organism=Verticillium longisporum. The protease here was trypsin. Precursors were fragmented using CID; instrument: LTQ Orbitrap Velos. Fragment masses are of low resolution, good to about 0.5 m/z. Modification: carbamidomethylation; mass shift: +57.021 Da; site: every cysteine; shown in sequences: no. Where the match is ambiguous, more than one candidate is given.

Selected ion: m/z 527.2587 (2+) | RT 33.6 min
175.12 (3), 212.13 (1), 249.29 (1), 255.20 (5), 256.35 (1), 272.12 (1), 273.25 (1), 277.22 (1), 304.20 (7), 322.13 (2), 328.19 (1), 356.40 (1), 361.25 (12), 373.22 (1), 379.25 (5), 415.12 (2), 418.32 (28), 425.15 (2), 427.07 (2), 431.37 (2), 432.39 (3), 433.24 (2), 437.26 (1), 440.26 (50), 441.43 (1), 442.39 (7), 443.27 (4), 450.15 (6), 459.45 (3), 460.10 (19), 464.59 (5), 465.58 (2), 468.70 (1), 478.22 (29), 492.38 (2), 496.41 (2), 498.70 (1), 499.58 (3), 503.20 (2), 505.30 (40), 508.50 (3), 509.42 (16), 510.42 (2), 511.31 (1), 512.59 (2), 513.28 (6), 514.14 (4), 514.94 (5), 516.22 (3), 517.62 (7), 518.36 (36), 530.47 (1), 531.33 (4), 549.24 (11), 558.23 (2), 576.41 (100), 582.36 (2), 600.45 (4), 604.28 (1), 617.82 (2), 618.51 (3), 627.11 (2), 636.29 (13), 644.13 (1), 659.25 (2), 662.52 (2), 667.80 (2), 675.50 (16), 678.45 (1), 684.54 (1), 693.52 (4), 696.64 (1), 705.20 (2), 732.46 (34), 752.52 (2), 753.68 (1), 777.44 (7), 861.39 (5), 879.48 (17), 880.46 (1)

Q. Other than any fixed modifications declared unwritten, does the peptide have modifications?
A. None to report.

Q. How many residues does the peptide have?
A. It has 10 residues.

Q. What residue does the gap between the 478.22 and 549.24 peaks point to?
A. Here the gap is 71.02, a match for alanine (A) with its residue mass of 71.04.

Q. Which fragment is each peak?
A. 418.32 is y3, 505.30 is y4, 576.41 is y5, 675.50 is y6, 732.46 is y7, 440.26 is y8 2+, 379.25 is b4, 478.22 is b5, 549.24 is b6, 636.29 is b7, 693.52 is b8, 304.20 is b3-H2O, 531.33 is b6-H2O, 361.25 is y2 or b4-H2O, 879.48 is y8 or b9, 518.36 is precursor-H2O 2+

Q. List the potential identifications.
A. SSFGVASGWR [secure]

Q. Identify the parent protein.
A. Uncharacterized protein (BN1708_000847, A0A0G4M7R1), residues 277 to 286 (not unique: other genes encoding it, 3).

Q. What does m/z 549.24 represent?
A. For m/z 549.24, the assignment is b6: the first 6 residues (SSFGVA), charge 1+.